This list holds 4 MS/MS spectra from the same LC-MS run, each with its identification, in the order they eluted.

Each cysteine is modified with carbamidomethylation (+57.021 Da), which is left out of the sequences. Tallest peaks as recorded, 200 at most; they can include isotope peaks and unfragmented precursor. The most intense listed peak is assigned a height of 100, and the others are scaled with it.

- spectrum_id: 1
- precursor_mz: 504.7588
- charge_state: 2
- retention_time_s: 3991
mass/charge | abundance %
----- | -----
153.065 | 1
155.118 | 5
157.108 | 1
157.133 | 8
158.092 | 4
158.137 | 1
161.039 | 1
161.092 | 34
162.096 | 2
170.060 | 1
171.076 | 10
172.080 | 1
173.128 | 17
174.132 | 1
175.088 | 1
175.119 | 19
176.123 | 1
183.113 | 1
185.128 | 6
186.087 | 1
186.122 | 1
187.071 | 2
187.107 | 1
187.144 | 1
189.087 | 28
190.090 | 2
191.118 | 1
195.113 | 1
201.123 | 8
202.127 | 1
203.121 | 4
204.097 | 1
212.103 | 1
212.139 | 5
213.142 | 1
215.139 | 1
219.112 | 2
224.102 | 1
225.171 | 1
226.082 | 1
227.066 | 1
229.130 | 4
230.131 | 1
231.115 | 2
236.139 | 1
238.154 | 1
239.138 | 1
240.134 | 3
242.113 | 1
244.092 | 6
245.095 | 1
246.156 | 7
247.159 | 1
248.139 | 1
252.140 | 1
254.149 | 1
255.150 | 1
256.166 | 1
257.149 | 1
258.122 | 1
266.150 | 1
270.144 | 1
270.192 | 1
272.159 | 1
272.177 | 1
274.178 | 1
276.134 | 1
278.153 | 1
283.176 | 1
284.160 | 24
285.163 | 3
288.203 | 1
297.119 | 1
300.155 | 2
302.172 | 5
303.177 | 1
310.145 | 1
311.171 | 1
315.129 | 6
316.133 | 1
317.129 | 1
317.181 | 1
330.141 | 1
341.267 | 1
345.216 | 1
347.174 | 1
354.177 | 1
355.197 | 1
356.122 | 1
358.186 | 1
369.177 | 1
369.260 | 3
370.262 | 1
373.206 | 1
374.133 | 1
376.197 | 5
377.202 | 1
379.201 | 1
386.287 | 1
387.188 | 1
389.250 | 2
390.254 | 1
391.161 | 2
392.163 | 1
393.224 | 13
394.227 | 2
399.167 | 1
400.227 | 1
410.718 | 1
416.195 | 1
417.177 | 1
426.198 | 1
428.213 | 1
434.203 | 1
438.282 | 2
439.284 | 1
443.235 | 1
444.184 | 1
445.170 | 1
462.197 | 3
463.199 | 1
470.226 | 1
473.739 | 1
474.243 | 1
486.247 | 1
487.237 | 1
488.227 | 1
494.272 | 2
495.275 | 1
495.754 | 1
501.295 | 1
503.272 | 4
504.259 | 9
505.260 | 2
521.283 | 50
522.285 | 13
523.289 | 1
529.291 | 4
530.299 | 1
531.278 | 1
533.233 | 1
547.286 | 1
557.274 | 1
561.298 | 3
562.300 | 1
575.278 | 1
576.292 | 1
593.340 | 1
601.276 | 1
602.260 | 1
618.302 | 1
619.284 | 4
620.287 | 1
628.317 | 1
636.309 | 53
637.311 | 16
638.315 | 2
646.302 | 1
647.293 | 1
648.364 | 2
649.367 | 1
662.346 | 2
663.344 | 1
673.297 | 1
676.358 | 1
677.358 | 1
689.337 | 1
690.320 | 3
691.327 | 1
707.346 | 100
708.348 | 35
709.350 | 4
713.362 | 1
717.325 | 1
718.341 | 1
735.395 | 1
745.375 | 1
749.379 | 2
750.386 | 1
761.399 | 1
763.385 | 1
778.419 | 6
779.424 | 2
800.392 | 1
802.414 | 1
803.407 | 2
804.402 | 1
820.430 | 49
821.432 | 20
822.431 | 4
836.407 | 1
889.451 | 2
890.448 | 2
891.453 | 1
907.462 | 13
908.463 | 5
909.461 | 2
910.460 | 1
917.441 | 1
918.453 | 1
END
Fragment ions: [(175.119, "y1 +R"), (246.156, "y2 +A"), (393.224, "y3 +F"), (521.283, "y4 +Q"), (636.309, "y5 +D"), (707.346, "y6 +A"), (354.177, "y6^2"), (820.430, "y7 +L"), (410.718, "y7^2"), (907.462, "y8 +S"), (189.087, "b2 +TS"), (302.172, "b3 +L"), (373.206, "b4 +A"), (157.108, "y1-H2O"), (158.092, "y1-NH3"), (229.130, "y2-NH3"), (376.197, "y3-NH3"), (503.272, "y4-H2O"), (618.302, "y5-H2O"), (619.284, "y5-NH3"), (310.145, "y5-NH3^2"), (689.337, "y6-H2O"), (690.320, "y6-NH3"), (802.414, "y7-H2O"), (803.407, "y7-NH3"), (889.451, "y8-H2O"), (171.076, "b2-H2O"), (284.160, "b3-H2O"), (355.197, "b4-H2O"), (470.226, "b5-H2O"), (161.092, "a2"), (274.178, "a3"), (495.754, "precursor-H2O^2"), (157.133, "internal LA-CO"), (173.128, "internal SL-CO"), (183.113, "internal SL-H2O"), (185.128, "internal LA"), (187.071, "internal AD"), (191.118, "internal FA-CO"), (201.123, "internal SL"), (219.112, "internal FA"), (244.092, "internal DQ"), (248.139, "internal QF-CO"), (254.149, "internal SLA-H2O"), (272.159, "internal SLA"), (276.134, "internal QF"), (300.155, "internal LAD"), (315.129, "internal ADQ"), (347.174, "internal QFA"), (387.188, "internal SLAD"), (391.161, "internal DQF"), (428.213, "internal LADQ"), (462.197, "internal ADQF"), (158.137, "internal LA-CO M+1"), (162.096, "a2 M+1"), (172.080, "b2-H2O M+1"), (174.132, "internal SL-CO M+1"), (176.123, "y1 M+1"), (190.090, "b2 M+1"), (202.127, "internal SL M+1"), (230.131, "y2-NH3 M+1"), (245.095, "internal DQ M+1"), (247.159, "y2 M+1"), (285.163, "b3-H2O M+1"), (303.177, "b3 M+1"), (316.133, "internal ADQ M+1"), (377.202, "y3-NH3 M+1"), (392.163, "internal DQF M+1"), (394.227, "y3 M+1"), (463.199, "internal ADQF M+1"), (522.285, "y4 M+1"), (523.289, "y4 M+2"), (620.287, "y5-NH3 M+1"), (637.311, "y5 M+1"), (638.315, "y5 M+2"), (691.327, "y6-NH3 M+1"), (708.348, "y6 M+1"), (709.350, "y6 M+2"), (821.432, "y7 M+1"), (822.431, "y7 M+2"), (890.448, "y8-H2O M+1"), (891.453, "y8-H2O M+2"), (908.463, "y8 M+1")]
Candidates: {"TSLADQFAR": 0.99}
Precursor mass error: -0.6 ppm
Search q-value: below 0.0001
Measured neutral mass: 1007.503 Da
Likely interfering peptide: VMANVTFAR, 2+, precursor 504.77. Ions: b2 231.115, b4 416.195, y4 494.272, y5 593.340, y7 778.419, y8 909.461

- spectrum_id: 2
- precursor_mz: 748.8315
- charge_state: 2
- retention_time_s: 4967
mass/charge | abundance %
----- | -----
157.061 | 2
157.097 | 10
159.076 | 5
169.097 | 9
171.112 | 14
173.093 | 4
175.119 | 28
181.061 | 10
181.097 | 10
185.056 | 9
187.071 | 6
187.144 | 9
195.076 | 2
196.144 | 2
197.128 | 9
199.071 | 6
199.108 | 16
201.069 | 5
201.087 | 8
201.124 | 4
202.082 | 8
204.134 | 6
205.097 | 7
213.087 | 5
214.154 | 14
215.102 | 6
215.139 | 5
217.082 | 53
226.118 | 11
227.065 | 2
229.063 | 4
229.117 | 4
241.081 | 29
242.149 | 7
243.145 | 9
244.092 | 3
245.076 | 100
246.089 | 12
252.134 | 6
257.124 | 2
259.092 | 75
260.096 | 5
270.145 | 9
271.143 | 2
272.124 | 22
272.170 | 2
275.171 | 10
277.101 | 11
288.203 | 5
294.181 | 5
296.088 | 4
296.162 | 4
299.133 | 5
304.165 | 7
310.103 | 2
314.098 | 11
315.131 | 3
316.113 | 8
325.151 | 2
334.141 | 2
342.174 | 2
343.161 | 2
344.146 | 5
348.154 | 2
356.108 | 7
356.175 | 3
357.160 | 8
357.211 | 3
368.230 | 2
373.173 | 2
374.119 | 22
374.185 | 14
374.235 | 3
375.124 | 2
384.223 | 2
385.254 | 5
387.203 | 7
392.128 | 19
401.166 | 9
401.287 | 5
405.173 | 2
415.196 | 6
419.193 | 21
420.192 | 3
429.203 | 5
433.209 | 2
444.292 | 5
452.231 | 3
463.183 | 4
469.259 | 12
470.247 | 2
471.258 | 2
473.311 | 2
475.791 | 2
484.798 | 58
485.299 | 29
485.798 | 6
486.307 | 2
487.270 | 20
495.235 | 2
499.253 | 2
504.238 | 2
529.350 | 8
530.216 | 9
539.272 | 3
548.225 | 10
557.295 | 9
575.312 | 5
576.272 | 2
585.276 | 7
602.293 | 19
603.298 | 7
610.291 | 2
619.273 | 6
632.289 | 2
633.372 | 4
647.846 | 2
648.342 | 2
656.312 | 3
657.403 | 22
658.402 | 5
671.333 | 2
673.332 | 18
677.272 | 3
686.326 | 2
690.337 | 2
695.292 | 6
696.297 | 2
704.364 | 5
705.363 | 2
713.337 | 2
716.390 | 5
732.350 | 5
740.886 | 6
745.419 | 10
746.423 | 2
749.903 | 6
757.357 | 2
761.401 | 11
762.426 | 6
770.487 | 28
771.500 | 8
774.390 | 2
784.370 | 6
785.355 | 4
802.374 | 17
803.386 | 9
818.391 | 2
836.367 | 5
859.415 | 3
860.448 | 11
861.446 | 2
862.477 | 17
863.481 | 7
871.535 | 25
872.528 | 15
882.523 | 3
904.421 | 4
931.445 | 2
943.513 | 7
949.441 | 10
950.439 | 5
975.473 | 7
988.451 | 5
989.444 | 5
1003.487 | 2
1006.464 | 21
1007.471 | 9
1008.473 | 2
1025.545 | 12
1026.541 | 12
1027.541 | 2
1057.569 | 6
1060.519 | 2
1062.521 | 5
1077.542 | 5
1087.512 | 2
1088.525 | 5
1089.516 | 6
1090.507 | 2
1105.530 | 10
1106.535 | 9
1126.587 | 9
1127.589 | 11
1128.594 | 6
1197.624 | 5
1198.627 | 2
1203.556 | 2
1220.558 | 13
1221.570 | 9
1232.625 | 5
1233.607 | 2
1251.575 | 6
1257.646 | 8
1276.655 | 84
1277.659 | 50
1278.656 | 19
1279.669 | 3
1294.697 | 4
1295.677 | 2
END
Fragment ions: [(277.101, "y2 +EE"), (392.128, "y3 +D"), (548.225, "y5 +GV"), (695.292, "y6 +F"), (1251.575, "y11"), (246.089, "b2 +MN"), (374.185, "b3 +K"), (487.270, "b4 +L"), (602.293, "b5 +D"), (673.332, "b6 +A"), (802.374, "b7 +E"), (949.441, "b8 +F"), (1006.464, "b9 +G"), (1105.530, "b10 +V"), (1220.558, "b11 +D"), (259.092, "y2-H2O"), (374.119, "y3-H2O"), (677.272, "y6-H2O"), (229.063, "b2-NH3"), (356.175, "b3-H2O"), (357.160, "b3-NH3"), (469.259, "b4-H2O"), (470.247, "b4-NH3"), (585.276, "b5-NH3"), (656.312, "b6-NH3"), (784.370, "b7-H2O"), (785.355, "b7-NH3"), (988.451, "b9-H2O"), (989.444, "b9-NH3"), (1087.512, "b10-H2O"), (1077.542, "a10"), (272.124, "internal GVD"), (304.165, "internal FGV"), (316.113, "internal DAE"), (334.141, "internal EFG"), (344.146, "internal VDE"), (348.154, "internal AEF"), (357.211, "internal KLD"), (401.166, "internal GVDE"), (405.173, "internal AEFG"), (419.193, "internal FGVD"), (433.209, "internal EFGV"), (463.183, "internal DAEF"), (471.258, "internal NKLD"), (260.096, "y2-H2O M+1"), (375.124, "y3-H2O M+1"), (420.192, "internal FGVD M+1"), (603.298, "b5 M+1"), (696.297, "y6 M+1"), (950.439, "b8 M+1"), (1007.471, "b9 M+1"), (1008.473, "b9 M+2"), (1106.535, "b10 M+1"), (1221.570, "b11 M+1")]
Candidates: {"MNKLDAEFGVDEE": 0.99}
Precursor mass error: -1.1 ppm
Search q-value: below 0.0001
Measured neutral mass: 1495.648 Da

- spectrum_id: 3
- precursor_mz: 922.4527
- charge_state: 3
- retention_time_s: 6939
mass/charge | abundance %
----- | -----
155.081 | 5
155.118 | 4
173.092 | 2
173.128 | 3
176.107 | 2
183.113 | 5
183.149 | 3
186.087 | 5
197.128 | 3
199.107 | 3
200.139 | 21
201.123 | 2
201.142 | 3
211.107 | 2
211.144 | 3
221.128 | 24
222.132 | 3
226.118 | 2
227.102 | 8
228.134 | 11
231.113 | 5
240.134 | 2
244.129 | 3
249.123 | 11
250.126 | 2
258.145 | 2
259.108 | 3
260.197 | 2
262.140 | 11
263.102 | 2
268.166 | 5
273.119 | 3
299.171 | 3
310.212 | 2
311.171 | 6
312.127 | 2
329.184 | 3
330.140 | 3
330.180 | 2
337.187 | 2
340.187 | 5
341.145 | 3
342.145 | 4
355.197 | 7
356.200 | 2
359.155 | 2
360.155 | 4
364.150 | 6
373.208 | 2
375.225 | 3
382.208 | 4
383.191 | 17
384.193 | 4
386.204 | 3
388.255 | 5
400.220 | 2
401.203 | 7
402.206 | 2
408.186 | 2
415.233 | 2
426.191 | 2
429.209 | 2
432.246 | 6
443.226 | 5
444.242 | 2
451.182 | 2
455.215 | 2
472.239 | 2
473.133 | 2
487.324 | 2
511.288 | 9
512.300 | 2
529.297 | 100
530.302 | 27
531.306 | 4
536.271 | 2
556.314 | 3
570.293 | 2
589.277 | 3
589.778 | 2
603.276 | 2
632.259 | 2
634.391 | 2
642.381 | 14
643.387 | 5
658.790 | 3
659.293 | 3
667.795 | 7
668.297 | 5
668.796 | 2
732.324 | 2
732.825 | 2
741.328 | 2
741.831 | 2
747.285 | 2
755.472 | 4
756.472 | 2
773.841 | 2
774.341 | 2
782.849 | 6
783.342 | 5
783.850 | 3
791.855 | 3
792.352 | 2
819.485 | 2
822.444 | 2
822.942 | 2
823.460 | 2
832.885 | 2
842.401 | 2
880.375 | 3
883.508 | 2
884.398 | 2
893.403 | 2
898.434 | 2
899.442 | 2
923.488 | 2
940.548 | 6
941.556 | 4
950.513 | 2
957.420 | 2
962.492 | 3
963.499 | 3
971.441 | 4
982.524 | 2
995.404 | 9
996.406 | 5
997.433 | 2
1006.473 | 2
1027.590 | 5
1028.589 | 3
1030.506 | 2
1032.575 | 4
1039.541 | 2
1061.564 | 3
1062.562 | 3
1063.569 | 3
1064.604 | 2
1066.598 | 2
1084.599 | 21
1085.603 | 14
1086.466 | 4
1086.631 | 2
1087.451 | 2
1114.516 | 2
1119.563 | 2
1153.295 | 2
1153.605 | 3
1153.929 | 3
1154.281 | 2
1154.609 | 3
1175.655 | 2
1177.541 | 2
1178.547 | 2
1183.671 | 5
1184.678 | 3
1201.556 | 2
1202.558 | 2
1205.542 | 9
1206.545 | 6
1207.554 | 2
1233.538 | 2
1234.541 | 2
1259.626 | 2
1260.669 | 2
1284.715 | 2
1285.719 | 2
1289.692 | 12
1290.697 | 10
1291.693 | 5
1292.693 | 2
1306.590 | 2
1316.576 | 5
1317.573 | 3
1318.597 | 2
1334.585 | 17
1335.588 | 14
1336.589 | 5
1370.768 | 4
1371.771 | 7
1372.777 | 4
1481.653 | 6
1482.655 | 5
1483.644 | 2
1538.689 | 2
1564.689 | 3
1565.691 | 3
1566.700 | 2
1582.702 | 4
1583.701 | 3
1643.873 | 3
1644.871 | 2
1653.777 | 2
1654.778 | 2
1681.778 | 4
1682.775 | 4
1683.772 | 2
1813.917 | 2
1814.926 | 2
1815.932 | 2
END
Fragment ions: [(262.140, "y2 +DK"), (375.225, "y3 +L"), (432.246, "y4 +G"), (529.297, "y5 +P"), (642.381, "y6 +I"), (755.472, "y7 +I"), (940.548, "y9 +GQ"), (1084.599, "y11 +GS"), (1183.671, "y12 +V"), (1284.715, "y13 +T"), (249.123, "b2 +TF"), (364.150, "b3 +D"), (451.182, "b4 +S"), (880.375, "b8"), (995.404, "b9 +D"), (1205.542, "b11 +PL"), (603.276, "b11^2"), (1334.585, "b12 +E"), (667.795, "b12^2"), (1481.653, "b13 +F"), (741.328, "b13^2"), (1582.702, "b14 +T"), (791.855, "b14^2"), (1681.778, "b15 +V"), (244.129, "y2-H2O"), (511.288, "y5-H2O"), (1066.598, "y11-H2O"), (231.113, "b2-H2O"), (1316.576, "b12-H2O"), (658.790, "b12-H2O^2"), (732.324, "b13-H2O^2"), (1564.689, "b14-H2O"), (782.849, "b14-H2O^2"), (997.433, "b19-NH3^2"), (221.128, "a2"), (1177.541, "a11"), (1306.590, "a12"), (1653.777, "a15"), (155.081, "internal PG"), (173.128, "internal TV-CO"), (183.113, "internal TV-H2O"), (183.149, "internal PL-CO"), (186.087, "internal GQ"), (201.123, "internal TV"), (211.144, "internal PL"), (240.134, "internal TVG-H2O"), (258.145, "internal TVG"), (263.102, "internal FD"), (268.166, "internal IPG"), (273.119, "internal SGQ"), (299.171, "internal GQI"), (330.140, "internal GSGQ"), (340.187, "internal PLE"), (383.191, "internal PGLD"), (386.204, "internal SGQI"), (455.215, "internal DPLE"), (222.132, "a2 M+1"), (250.126, "b2 M+1"), (384.193, "internal PGLD M+1"), (530.302, "y5 M+1"), (531.306, "y5 M+2"), (643.387, "y6 M+1"), (659.293, "b12-H2O^2 M+1"), (668.297, "b12^2 M+1"), (668.796, "b12^2 M+2"), (732.825, "b13-H2O^2 M+1"), (741.831, "b13^2 M+1"), (756.472, "y7 M+1"), (792.352, "b14^2 M+1"), (941.556, "y9 M+1"), (996.406, "b9 M+1"), (1085.603, "y11 M+1"), (1178.547, "a11 M+1"), (1184.678, "y12 M+1"), (1206.545, "b11 M+1"), (1207.554, "b11 M+2"), (1285.719, "y13 M+1"), (1317.573, "b12-H2O M+1"), (1335.588, "b12 M+1"), (1336.589, "b12 M+2"), (1482.655, "b13 M+1"), (1565.691, "b14-H2O M+1"), (1566.700, "b14-H2O M+2"), (1583.701, "b14 M+1"), (1654.778, "a15 M+1"), (1682.775, "b15 M+1"), (1683.772, "b15 M+2")]
Candidates: {"TFDSSEGRDPLEFTVGSGQIIPGLDK": 0.90}
Precursor mass error: -7.0 ppm
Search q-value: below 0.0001
Measured neutral mass: 2764.336 Da
Likely interfering peptide: NLTAVGARPLATTDNLNFGNPEKPEIMGQFVGAIK, 4+, precursor 921.73. Ions: b2 228.134, y2 260.197, b3 329.184, y4 388.255, b4 400.220, y5 487.324, y6 634.391, y9 950.513, y12 1289.692, y15 1643.873

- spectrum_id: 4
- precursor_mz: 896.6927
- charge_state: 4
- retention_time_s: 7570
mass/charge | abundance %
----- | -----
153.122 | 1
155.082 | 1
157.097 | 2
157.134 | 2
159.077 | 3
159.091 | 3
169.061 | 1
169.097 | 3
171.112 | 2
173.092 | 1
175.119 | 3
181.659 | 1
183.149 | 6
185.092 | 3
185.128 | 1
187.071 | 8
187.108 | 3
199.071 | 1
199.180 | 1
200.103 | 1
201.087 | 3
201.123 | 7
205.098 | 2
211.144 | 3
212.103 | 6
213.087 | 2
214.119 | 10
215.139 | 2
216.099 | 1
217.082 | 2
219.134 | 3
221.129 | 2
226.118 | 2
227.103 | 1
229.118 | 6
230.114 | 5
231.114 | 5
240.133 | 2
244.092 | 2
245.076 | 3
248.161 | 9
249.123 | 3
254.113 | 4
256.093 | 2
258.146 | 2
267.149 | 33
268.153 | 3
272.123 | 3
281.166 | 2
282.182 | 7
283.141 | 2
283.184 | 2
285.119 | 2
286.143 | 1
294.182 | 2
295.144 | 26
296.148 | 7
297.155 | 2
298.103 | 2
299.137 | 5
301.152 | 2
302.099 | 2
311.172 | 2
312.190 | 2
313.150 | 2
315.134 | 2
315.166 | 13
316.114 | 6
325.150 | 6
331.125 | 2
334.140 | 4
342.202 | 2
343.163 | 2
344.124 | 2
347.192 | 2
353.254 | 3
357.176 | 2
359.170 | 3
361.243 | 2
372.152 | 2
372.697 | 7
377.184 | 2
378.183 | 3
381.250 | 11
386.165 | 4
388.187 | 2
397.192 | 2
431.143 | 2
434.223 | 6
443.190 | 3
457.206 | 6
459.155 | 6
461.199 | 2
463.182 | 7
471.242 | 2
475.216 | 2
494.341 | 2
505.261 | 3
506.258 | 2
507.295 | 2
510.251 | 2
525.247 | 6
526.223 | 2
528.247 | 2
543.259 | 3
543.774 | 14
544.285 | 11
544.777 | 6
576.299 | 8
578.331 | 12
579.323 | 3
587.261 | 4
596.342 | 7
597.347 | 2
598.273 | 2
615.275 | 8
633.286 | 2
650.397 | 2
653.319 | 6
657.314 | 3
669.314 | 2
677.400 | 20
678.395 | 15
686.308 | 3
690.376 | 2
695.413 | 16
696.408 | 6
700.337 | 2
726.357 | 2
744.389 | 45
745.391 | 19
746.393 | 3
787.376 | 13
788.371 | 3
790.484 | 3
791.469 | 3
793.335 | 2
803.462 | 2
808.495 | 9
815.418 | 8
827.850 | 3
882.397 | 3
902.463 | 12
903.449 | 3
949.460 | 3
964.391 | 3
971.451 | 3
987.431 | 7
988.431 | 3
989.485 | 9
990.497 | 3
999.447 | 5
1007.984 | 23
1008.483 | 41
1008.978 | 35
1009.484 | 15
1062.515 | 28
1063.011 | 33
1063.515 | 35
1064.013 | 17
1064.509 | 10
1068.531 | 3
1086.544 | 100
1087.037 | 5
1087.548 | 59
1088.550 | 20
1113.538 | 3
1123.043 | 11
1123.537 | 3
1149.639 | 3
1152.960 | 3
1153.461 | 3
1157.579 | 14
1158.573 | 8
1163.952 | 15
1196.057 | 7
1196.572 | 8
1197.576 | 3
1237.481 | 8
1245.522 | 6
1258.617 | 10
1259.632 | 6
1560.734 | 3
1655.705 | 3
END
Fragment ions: [(347.192, "y3 +AEK"), (434.223, "y4 +S"), (505.261, "y5 +A"), (576.299, "y6 +A"), (744.389, "y8 +PA"), (372.697, "y8^2"), (815.418, "y9 +A"), (902.463, "y10 +S"), (989.485, "y11 +S"), (1086.544, "y12 +P"), (543.774, "y12^2"), (1157.579, "y13 +A"), (1258.617, "y14 +T"), (1560.734, "y18"), (214.119, "b2 +VN"), (315.166, "b3 +T"), (596.342, "b6 +PIA"), (695.413, "b7 +V"), (808.495, "b8 +L"), (258.146, "y2-H2O"), (1068.531, "y12-H2O"), (507.295, "b5-H2O"), (578.331, "b6-H2O"), (579.323, "b6-NH3"), (677.400, "b7-H2O"), (790.484, "b8-H2O"), (791.469, "b8-NH3"), (155.082, "internal AT-H2O"), (157.097, "internal PS-CO"), (157.134, "internal IA-CO"), (159.077, "internal SA"), (169.061, "internal EG-H2O"), (169.097, "internal AP"), (171.112, "internal AV"), (173.092, "internal AT"), (183.149, "internal PI-CO"), (185.092, "internal PS"), (185.128, "internal IA"), (187.071, "internal EG"), (199.071, "internal ES-H2O"), (201.087, "internal AE"), (201.123, "internal LD-CO"), (211.144, "internal PI"), (212.103, "internal ASA-H2O"), (216.099, "internal NT"), (217.082, "internal ES"), (229.118, "internal LD"), (230.114, "internal ASA"), (240.133, "internal APA"), (244.092, "internal AGD"), (245.076, "internal DE"), (254.113, "internal PSS-H2O"), (272.123, "internal PSS"), (282.182, "internal PIA"), (294.182, "internal TPI-H2O"), (298.103, "internal EGE-H2O"), (301.152, "internal GATA"), (302.099, "internal DEG"), (311.172, "internal APAA"), (312.190, "internal TPI"), (313.150, "internal NTP"), (316.114, "internal EGE"), (331.125, "internal SAGD"), (342.202, "internal LLD"), (343.163, "internal APSS"), (357.176, "internal AGDI"), (381.250, "internal PIAV"), (431.143, "internal DEGE"), (471.242, "internal LLDE"), (283.184, "internal PIA M+1"), (597.347, "b6 M+1"), (745.391, "y8 M+1"), (746.393, "y8 M+2"), (990.497, "y11 M+1"), (1087.548, "y12 M+1"), (1088.550, "y12 M+2"), (1158.573, "y13 M+1")]
Candidates: {"VNTPIAVLLDEGESAGDIASASSGATAPSSAPAAASAEK": 0.90}
Precursor mass error: -3.3 ppm
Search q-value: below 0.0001
Measured neutral mass: 3582.742 Da

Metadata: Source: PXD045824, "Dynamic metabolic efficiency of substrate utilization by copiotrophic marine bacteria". Species in the dataset: Alteromonas macleodii and Ruegeria pomeroyi DSS-3. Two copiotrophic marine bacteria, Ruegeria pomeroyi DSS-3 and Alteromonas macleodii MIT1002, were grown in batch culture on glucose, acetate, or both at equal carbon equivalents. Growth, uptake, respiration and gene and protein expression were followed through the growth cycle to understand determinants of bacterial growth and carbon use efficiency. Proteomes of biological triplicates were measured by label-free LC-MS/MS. The sample: strain: DSS-3; material: cells; medium: acetate. Peptides were generated by digestion with trypsin. Instrument: Orbitrap Fusion.